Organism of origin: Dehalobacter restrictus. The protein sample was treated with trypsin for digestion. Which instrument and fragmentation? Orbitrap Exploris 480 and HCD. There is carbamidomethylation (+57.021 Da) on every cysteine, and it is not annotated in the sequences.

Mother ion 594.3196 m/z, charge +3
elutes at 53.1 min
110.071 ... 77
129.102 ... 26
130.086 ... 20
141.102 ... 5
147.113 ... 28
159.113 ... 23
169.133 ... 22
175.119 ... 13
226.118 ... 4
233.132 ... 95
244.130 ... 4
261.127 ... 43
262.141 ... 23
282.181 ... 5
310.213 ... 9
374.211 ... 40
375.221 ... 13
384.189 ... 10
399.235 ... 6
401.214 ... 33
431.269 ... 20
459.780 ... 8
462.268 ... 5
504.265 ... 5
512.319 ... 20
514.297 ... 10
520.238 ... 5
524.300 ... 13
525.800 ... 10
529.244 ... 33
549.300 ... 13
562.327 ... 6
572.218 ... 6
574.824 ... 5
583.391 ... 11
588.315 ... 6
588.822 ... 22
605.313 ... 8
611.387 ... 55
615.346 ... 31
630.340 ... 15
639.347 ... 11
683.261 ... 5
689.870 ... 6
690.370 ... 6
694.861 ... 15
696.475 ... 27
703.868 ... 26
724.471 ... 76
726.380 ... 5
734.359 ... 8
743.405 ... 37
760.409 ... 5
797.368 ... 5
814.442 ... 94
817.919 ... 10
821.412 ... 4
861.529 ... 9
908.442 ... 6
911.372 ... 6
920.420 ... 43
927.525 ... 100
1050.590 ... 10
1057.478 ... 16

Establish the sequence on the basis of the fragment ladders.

The precursor has m/z 594.3196 and charge 3+, which gives a neutral mass of 1779.937 Da.

From the C-terminus, the y series, with water plus one proton (19.018) as its origin:
y1 147.113: +128.095 = K
y2 262.141: +115.028 = D
y3 375.221: +113.080 = L/I
y4 504.265: +129.044 = E
y5 605.313: +101.048 = T
y6 734.359: +129.046 = E
y? 920.420: +186.061 = maybe W, or A + D, or E + G; order not shown
y? 1057.478: +137.058 = H
MH+ minus the last y ion: 723.47 = an unresolved gap

b-ion ladder, read starting at the N-terminus, from a single proton (1.007):
b? 399.235: +398.228 = an unresolved gap
b? 512.319: +113.084 = L/I
b? 611.387: +99.068 = V
b? 724.471: +113.084 = L/I
b? 861.529: +137.058 = H

That gives [gap 398.228]LVLH[gap 186.061]ETELDK; these steps do not settle the rest. L is written for L/I.

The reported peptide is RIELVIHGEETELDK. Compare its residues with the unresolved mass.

398.228 = RIE (calculated 398.228)
186.061 = GE (calculated 186.064)
Calculated mass 1779.937 Da; observed 1779.937 Da.

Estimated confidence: high, 99%
Labelled peaks: 110.07 (immonium H) | 724.47 (b6) | 611.39 (b5) | 920.42 (y8) | 529.24 (y9++) | 147.11 (y1) | 696.48 (a6) | 129.10 (y1-H2O) | 703.87 (b12++) | 262.14 (y2) | 588.82 (b10++) | 130.09 (y1-NH3) | 431.27 (b7++) | 512.32 (b4) | 1057.48 (y9) | 694.86 (b12-H2O++) | 630.34 (b11-H2O++) | 375.22 (y3) | 524.30 (b9++) | 639.35 (b11++) | 583.39 (a5) | 817.92 (b14++) | 861.53 (b7) | 605.31 (y5) | 459.78 (b8++) | 734.36 (y6) | 588.32 (p-H2O+++) | 399.24 (b3) | 760.41 (b13++) | 504.27 (y4) | 520.24 (y9-H2O++) | 244.13 (y2-H2O)
Probable second peptide in the scan: M(+15.99)ILAQTLPER (2+), giving 175.12 (y1) | 261.13 (b2) | 374.21 (b3) | 401.21 (y3) | 514.30 (y4) | 615.35 (y5) | 743.41 (y6) | 814.44 (y7) | 927.53 (y8)